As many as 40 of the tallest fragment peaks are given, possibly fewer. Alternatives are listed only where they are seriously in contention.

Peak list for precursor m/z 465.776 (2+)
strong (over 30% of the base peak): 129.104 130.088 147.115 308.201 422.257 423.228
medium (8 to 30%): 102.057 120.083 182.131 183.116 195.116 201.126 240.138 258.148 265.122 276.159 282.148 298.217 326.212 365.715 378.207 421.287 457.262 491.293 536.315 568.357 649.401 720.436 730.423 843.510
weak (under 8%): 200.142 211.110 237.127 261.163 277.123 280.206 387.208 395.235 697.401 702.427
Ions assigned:
| m/z | ion |
|---|---|
| 102.057 | E immonium |
| 120.083 | F immonium |
| 129.104 | y1-H2O |
| 130.088 | y1-NH3 |
| 147.115 | y1 |
| 258.148 | y2-H2O |
| 276.159 | y2 |
| 378.207 | b4-NH3 |
| 395.235 | b4 |
| 423.228 | y3 |
| 457.262 | parent-NH3^2 |
| 491.293 | b5-NH3 |
| 536.315 | y4 |
Possible sequences:
#1 [-17.0265]-QLVALFEK [60%]
#2 [-17.0265]-QVLALFEK [40%]
Two adjacent residues could be the other way round.
Measured neutral mass: 929.537 Da

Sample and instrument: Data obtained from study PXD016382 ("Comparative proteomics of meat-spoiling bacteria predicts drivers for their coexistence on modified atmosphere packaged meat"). Sample conditions: material: bacterial cells; medium: meat simulation medium; time: exponential growth phase. Enzyme used for proteolysis: trypsin. Note that the data were acquired on Q Exactive HF-X with HCD fragmentation.